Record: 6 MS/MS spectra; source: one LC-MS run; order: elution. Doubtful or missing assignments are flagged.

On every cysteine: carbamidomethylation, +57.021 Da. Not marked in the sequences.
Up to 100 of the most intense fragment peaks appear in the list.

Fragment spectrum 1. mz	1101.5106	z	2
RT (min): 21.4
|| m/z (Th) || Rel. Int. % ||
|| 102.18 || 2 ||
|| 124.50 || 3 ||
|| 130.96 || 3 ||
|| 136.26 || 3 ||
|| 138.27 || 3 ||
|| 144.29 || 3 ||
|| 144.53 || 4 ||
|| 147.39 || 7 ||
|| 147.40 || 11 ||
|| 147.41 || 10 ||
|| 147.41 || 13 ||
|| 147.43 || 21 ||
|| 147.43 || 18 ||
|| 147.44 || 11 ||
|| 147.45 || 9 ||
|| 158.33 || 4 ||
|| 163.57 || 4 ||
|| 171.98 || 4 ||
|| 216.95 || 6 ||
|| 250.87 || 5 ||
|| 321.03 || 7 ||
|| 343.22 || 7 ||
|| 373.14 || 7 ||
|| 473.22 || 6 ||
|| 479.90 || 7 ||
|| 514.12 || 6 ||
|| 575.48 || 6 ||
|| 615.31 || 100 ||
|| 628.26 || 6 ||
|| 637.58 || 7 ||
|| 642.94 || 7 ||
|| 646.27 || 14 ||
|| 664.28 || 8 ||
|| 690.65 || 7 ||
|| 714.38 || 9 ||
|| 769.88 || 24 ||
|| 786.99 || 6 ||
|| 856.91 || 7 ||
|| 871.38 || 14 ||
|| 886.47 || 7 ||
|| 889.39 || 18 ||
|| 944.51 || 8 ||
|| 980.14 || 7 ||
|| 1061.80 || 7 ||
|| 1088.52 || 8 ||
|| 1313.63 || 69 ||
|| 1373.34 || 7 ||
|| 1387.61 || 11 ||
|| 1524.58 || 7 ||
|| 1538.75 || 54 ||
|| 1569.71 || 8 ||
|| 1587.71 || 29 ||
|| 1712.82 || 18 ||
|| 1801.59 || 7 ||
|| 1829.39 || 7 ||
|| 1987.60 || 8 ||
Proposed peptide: TSDSVSSPQPGASDTAVPEQNK
Confidence: 0.90
Other candidates: -
Mass error: -0.8 ppm
Explained intensity: 58%
Peaks accounted for:
373.14: b4-H2O
615.31: y5
646.27: b7-H2O
664.28: b7
714.38: y6
769.88: y15^2
856.91: y17^2
871.38: b9-H2O
886.47: y8
889.39: b9
1088.52: y10
1313.63: y13
1538.75: y15
1569.71: b17-H2O
1587.71: b17
1712.82: y17

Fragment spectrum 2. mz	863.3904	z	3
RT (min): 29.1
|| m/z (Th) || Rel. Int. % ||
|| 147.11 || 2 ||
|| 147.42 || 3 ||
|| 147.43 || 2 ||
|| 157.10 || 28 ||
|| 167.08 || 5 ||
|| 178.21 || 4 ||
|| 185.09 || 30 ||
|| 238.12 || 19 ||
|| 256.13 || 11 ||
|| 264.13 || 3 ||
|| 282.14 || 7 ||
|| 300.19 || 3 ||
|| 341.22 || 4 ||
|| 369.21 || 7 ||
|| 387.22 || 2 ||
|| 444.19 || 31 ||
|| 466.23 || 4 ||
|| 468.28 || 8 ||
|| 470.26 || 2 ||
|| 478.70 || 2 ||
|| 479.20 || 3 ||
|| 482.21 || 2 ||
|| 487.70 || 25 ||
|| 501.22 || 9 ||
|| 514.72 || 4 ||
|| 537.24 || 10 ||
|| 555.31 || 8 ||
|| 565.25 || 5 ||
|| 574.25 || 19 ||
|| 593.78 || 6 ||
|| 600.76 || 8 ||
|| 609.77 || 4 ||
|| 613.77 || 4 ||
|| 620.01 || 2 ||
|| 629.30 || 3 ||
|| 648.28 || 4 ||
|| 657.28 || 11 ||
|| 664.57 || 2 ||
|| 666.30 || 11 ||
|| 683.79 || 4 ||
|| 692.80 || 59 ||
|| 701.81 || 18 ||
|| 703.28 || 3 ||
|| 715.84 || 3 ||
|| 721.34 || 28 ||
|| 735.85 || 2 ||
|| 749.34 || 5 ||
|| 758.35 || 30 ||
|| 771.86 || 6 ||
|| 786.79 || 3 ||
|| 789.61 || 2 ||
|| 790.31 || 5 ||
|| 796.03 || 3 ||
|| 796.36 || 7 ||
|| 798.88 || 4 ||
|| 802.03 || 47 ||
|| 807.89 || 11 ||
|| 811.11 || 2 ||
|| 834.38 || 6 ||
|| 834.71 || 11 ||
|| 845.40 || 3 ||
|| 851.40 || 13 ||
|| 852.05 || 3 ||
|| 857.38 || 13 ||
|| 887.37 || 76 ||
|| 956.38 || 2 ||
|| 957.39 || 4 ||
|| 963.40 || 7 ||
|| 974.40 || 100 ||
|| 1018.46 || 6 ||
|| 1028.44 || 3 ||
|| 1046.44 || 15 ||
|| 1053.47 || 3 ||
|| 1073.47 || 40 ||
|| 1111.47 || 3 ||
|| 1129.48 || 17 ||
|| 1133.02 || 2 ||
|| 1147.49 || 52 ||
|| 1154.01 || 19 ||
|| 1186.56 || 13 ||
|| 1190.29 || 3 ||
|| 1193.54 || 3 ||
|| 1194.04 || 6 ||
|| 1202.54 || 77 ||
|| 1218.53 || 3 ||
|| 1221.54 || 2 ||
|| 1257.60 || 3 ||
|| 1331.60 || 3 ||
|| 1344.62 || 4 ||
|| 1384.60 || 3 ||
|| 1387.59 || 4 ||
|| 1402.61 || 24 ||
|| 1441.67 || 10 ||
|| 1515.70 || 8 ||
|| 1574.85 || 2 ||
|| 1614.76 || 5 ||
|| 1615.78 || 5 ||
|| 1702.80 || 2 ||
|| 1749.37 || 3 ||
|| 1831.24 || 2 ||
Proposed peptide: SPPPSSGYDSATPSALVSPSSDCGHK
Confidence: 0.75
Other candidates: PSPPSSGYDSATPSALVSPSSDCGHK, 0.20
Two adjacent residues could be the other way round.
Peaks accounted for, taking the likeliest candidate:
147.11: y1
157.10: a2
167.08: b2-H2O
185.09: b2
238.12: internal PSA-H2O
256.13: internal PSA
264.13: b3-H2O
282.14: b3
300.19: internal LVS
369.21: internal PSAL
444.19: y8^2
466.23: b5
468.28: internal PSALV
478.70: y9-H2O^2
487.70: y9^2
501.22: y4
537.24: y10^2
555.31: internal PSALVS
593.78: y11^2
629.30: y12^2
703.28: y6
721.34: y14^2
771.86: y15^2
790.31: y7
802.03: y24^3
834.38: y25^3
834.71: y25^3 13C
857.38: precursor-H2O^3
887.37: y8
956.38: y9-H2O
957.39: b10-H2O
974.40: y9
1018.46: y20^2
1028.44: b11-H2O
1046.44: b11
1073.47: y10
1129.48: b12-H2O
1147.49: b12
1154.01: y23^2
1186.56: y11
1193.54: y24-H2O^2
1194.04: y24-H2O^2 13C
1202.54: y24^2
1221.54: b25^2
1257.60: y12
1344.62: y13
1384.60: b15-H2O
1402.61: b15
1441.67: y14
1515.70: b16
1614.76: b17
1615.78: b17 13C

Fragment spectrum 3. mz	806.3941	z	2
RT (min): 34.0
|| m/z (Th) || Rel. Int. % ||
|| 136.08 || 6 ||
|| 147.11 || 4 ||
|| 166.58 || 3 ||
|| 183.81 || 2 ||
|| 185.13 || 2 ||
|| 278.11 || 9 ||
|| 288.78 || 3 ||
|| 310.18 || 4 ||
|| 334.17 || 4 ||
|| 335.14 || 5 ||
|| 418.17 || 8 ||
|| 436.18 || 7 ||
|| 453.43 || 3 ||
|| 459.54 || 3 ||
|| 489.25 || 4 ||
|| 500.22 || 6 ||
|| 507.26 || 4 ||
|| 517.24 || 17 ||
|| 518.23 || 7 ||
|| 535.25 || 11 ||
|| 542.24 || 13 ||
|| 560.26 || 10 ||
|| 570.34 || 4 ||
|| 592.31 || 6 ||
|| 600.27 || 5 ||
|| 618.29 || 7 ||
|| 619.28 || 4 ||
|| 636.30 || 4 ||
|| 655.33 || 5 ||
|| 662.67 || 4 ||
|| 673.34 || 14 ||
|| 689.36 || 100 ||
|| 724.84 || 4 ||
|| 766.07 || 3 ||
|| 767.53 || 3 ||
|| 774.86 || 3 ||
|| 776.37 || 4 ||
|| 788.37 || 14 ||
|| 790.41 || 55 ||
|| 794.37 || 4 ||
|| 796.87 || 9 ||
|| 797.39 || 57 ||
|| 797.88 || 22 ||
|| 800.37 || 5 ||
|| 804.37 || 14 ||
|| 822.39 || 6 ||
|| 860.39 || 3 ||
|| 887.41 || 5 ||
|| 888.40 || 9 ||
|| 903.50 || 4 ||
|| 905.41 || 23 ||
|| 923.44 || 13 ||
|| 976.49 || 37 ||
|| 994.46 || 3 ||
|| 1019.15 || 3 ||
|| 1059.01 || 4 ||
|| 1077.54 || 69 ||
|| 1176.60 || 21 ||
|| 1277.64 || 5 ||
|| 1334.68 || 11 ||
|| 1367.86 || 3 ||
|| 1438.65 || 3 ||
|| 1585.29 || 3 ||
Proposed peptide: YNGTVTWTPPANYK
Confidence: 0.99
Other candidates: -
Mass error: +0.5 ppm
Explained intensity: 75%
Peaks accounted for:
136.08: Y immonium
147.11: y1
278.11: b2
310.18: y2
335.14: b3
418.17: b4-H2O
436.18: b4
507.26: a5
517.24: b5-H2O
518.23: b5-NH3
535.25: b5
592.31: y5
618.29: b6-H2O
619.28: b6-NH3
636.30: b6
689.36: y6
790.41: y7
797.39: precursor-H2O^2
797.88: precursor-NH3^2
804.37: b7-H2O
822.39: b7
905.41: b8-H2O
923.44: b8
976.49: y8
1077.54: y9
1176.60: y10
1277.64: y11
1334.68: y12

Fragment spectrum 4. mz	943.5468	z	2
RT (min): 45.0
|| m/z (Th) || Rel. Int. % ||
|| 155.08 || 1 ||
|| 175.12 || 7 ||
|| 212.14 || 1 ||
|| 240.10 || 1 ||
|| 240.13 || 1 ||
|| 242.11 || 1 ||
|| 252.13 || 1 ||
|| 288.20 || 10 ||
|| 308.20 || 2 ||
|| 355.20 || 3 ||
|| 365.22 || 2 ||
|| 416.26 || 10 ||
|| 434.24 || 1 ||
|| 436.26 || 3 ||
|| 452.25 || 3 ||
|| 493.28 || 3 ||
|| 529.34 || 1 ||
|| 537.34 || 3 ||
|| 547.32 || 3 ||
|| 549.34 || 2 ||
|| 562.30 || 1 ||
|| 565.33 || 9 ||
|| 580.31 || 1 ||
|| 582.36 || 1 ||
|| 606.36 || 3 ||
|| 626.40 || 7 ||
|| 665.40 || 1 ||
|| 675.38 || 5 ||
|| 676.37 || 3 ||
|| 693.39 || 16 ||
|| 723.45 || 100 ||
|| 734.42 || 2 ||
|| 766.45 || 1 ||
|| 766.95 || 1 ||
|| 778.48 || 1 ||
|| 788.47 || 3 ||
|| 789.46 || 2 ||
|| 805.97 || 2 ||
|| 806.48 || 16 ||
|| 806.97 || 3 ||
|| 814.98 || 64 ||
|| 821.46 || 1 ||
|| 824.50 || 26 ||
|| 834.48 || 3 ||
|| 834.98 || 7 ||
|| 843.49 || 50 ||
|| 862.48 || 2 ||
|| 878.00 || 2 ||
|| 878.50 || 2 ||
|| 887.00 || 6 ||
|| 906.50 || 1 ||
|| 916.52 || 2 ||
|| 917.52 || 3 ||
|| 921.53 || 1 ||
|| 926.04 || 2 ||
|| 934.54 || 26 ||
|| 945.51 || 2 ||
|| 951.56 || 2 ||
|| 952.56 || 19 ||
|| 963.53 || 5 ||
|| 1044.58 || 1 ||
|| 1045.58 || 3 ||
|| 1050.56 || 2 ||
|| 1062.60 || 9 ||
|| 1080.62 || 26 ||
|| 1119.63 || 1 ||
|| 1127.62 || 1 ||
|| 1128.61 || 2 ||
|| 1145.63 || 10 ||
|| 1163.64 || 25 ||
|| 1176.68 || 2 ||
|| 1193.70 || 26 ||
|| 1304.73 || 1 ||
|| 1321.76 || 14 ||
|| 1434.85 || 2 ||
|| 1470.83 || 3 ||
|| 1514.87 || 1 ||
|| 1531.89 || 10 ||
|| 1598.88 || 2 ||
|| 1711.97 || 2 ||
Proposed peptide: LSGPPLQLQQTPPLQLR
Confidence: 0.99
Other candidates: -
Mass error: +0.3 ppm
Explained intensity: 93%
Peaks accounted for:
155.08: internal GP
175.12: y1
240.13: b3-H2O
242.11: internal SGP
252.13: internal GPP
288.20: y2
308.20: internal PPL
355.20: b4
365.22: internal GPPL
416.26: y3
434.24: b5-H2O
436.26: internal PPLQ
452.25: b5
529.34: y4
537.34: a6
547.32: b6-H2O
549.34: internal PPLQL
565.33: b6
626.40: y5
665.40: a7
675.38: b7-H2O
676.37: b7-NH3
693.39: b7
723.45: y6
766.45: y13^2
766.95: y13^2 13C
778.48: a8
788.47: b8-H2O
789.46: b8-NH3
805.97: y14-H2O^2
806.48: b8
814.98: y14^2
824.50: y7
834.48: y15-H2O^2
834.98: y15-NH3^2
843.49: y15^2
878.00: y16-H2O^2
878.50: y16-NH3^2
887.00: y16^2
916.52: b9-H2O
917.52: b9-NH3
934.54: b9
952.56: y8
1044.58: b10-H2O
1045.58: b10-NH3
1062.60: b10
1080.62: y9
1145.63: b11-H2O
1163.64: b11
1176.68: y10-NH3
1193.70: y10
1304.73: y11-NH3
1321.76: y11
1434.85: y12
1470.83: b14
1514.87: y13-NH3
1531.89: y13
1598.88: b15
1711.97: b16

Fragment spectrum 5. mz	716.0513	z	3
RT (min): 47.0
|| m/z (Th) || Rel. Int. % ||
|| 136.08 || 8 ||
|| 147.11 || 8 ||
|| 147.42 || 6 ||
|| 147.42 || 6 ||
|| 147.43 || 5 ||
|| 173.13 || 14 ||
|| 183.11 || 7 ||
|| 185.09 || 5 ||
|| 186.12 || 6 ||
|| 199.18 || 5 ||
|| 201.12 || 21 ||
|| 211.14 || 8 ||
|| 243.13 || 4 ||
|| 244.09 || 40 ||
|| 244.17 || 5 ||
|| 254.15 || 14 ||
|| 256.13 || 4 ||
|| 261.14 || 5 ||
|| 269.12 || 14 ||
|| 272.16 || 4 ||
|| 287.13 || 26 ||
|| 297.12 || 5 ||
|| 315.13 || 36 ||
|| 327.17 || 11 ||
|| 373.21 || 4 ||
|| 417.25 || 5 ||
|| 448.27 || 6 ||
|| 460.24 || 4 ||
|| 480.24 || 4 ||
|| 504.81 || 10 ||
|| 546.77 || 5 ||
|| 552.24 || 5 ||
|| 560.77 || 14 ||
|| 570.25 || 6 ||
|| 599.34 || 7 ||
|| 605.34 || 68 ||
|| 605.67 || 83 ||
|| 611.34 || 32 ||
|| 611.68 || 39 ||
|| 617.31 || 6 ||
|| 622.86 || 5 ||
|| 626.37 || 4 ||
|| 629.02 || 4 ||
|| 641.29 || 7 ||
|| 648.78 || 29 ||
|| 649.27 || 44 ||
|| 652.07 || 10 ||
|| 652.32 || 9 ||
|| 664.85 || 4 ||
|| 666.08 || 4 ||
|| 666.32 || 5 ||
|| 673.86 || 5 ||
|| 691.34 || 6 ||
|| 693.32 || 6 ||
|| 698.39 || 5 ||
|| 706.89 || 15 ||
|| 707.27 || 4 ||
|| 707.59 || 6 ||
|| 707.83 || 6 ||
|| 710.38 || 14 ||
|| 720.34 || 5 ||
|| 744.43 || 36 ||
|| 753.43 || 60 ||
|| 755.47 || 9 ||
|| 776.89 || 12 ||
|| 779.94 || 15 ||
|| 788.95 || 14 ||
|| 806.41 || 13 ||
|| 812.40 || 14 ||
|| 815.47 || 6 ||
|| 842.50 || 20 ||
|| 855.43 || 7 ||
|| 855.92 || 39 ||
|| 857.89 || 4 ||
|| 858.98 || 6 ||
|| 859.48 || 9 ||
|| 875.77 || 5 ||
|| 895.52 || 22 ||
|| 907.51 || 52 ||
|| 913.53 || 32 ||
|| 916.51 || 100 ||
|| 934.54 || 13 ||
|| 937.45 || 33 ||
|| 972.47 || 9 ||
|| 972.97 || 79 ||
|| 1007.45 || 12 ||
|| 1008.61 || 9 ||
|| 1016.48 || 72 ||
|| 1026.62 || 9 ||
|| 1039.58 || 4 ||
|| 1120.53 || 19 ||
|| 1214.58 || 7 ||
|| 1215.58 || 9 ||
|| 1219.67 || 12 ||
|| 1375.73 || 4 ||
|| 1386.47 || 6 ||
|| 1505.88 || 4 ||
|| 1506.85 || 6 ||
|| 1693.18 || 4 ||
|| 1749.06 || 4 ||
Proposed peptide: ADGAPSAAPPDGLLASPDLGLLK
Confidence: 0.90
Other candidates: -
Mass error: +0.1 ppm
Explained intensity: 40%
Peaks accounted for:
147.11: y1
244.09: b3
254.15: internal LAS-H2O
256.13: internal APS
272.16: internal LAS
287.13: a4
297.12: b4-H2O
315.13: b4
327.17: internal APSA
448.27: y9-H2O^2
480.24: internal PPDGL
504.81: y10-H2O^2
552.24: b7-H2O
570.25: b7
641.29: b8
710.38: precursor-NH3^3
744.43: y15-H2O^2
753.43: y15^2
755.47: y7
779.94: y16-H2O^2
788.95: y16^2
815.47: y17-H2O^2
842.50: y8
858.98: y18-H2O^2
859.48: y18-H2O^2 13C
895.52: y9-H2O
907.51: y19-H2O^2
913.53: y9
916.51: y19^2
1008.61: y10-H2O
1026.62: y10
1120.53: b13

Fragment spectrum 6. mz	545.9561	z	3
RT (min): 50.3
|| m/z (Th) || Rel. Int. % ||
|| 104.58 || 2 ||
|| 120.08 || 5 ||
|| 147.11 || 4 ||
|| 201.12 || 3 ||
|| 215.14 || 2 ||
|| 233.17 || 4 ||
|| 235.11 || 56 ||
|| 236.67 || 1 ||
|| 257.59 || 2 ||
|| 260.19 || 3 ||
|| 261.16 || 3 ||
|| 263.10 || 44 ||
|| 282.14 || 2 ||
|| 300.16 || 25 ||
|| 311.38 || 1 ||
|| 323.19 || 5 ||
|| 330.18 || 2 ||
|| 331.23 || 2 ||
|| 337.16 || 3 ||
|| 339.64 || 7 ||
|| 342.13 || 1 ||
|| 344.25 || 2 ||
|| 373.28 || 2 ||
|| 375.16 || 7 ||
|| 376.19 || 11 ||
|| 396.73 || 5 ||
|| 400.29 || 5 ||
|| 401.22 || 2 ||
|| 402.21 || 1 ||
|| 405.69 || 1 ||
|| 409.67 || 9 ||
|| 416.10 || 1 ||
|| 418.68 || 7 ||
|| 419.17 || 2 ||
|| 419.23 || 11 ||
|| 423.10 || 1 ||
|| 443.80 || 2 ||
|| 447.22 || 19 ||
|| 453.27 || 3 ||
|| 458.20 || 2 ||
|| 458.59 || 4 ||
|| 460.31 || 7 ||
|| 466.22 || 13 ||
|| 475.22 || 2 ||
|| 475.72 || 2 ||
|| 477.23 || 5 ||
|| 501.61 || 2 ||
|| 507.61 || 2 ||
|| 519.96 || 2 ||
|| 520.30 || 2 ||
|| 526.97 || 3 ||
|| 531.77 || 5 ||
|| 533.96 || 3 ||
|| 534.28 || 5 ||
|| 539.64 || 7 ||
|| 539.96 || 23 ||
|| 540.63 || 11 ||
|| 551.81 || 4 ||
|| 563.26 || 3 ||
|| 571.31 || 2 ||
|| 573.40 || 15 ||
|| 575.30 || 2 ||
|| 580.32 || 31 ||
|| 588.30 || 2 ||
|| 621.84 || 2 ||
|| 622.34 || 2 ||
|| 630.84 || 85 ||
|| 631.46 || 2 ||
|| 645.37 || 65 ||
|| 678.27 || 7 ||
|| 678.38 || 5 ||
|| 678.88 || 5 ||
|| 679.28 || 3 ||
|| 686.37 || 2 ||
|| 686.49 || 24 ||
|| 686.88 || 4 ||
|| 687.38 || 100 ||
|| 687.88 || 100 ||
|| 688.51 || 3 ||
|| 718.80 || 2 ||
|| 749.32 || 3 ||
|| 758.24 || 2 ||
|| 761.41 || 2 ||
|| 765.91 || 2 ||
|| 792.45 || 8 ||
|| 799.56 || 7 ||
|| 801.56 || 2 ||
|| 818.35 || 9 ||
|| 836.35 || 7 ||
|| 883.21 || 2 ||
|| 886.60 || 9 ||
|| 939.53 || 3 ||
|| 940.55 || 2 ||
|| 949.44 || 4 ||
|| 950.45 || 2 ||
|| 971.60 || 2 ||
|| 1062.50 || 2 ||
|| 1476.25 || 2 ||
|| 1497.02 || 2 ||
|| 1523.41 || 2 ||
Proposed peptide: DFLTGYTALHWIAK
Confidence: 0.99
Other candidates: -
Mass error: +0.5 ppm
Explained intensity: 54%
Peaks accounted for:
120.08: F immonium
147.11: y1
201.12: y2-NH3
215.14: internal LT
233.17: internal FL-CO
235.11: a2
261.16: internal FL
263.10: b2
331.23: y3
376.19: b3
419.23: internal FLTG
458.59: y12^3
477.23: b4
507.61: y13^3
551.81: y9^2
571.31: y10-H2O^2
580.32: y10^2
621.84: y11-H2O^2
622.34: y11-H2O^2 13C
630.84: y11^2
678.38: y12-H2O^2
678.88: y12-NH3^2
687.38: y12^2
687.88: y12^2 13C
939.53: y8

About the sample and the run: Sample details: run type: standard. Dissociation method: HCD. These are synthetic peptides, not a digest.